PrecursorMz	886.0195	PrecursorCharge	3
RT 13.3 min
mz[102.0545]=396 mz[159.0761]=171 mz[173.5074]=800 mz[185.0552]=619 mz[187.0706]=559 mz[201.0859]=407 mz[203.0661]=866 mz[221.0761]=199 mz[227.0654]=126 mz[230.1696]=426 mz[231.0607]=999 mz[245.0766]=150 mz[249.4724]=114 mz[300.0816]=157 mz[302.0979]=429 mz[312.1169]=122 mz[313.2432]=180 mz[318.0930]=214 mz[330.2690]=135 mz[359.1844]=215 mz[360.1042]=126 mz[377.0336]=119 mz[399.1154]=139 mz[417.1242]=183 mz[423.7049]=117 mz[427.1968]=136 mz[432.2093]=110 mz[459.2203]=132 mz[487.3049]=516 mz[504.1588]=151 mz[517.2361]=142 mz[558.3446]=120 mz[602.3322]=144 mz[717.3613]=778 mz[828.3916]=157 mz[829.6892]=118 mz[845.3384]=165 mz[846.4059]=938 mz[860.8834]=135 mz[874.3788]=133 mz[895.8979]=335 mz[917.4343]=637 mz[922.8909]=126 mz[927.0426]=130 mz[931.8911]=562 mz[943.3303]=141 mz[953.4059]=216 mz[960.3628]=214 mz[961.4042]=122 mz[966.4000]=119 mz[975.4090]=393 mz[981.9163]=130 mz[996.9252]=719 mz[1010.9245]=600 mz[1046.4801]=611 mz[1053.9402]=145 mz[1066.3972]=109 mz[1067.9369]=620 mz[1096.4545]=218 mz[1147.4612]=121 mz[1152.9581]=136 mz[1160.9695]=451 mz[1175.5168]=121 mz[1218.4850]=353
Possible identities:
* DDEK[TMT6plex]EAEEGEDDRDSANGEDDS (prob. 99%)
Molecular formula: C98[13C]4H155N28[15N]O54
Precursor error: -0.5 ppm
Cleavages seen: 15 of 21
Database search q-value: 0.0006
From protein: Heterogeneous nuclear ribonucleoproteins C1/C2 (HNRNPC, P07910)
Residues: 285-306
Stretches of unproven order: G9-R13, D21-S22
Explained peaks:
ion	m/z
y(2)+	221.0761
b(2)+	231.0607
b(3)+	360.1042
b(4)+	717.3613
b(4)++	359.1844
b(5)+	846.4059
b(5)++	423.7049
b(6)+	917.4343
b(6)++	459.2203
b(7)+	1046.4801
b(8)+	1175.5168
b(13)++	874.3788
b(14)++	931.8911
b(15)++	975.4090
b(16)++	1010.9245
b(17)++	1067.9369
b(18)++	1096.4545
b(19)++	1160.9695
b(20)++	1218.4850
y(3)-H2O+	318.0930
y(5)-H2O+	504.1588
b(5)-H2O+	828.3916
b(14)-H2O++	922.8909
b(15)-H2O++	966.4000
a(2)+	203.0661
int(SA)	159.0761
int(EG)	187.0706
int(EA)	201.0859
int(DE-H2O)	227.0654
int(DE)	245.0766
int(GED)	302.0979
int(GEDD)	417.1242
int(EK[TMT6plex])	487.3049
int(K[TMT6plex]EA)	558.3446
int(DEK[TMT6plex])	602.3322
imm. E	102.0545
cleaved tag	230.1696

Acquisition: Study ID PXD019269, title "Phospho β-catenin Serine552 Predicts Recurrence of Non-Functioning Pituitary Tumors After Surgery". Taxonomy: Homo sapiens. The digesting enzyme was trypsin. Precursors were fragmented using HCD; instrument: LTQ Orbitrap.